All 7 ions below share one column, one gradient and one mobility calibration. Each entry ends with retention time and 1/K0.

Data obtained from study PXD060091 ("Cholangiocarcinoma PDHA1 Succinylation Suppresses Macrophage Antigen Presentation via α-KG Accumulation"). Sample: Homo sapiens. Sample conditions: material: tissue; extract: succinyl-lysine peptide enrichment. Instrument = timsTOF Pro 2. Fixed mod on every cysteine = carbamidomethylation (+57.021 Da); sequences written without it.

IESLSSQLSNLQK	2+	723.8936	31.4	1.001
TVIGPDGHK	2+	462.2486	6.0	0.793
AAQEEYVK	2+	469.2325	6.9	0.800
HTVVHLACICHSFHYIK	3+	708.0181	23.1	0.947
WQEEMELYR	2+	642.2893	30.1	0.939
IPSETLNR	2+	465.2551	11.2	0.794
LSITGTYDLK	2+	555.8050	30.4	0.913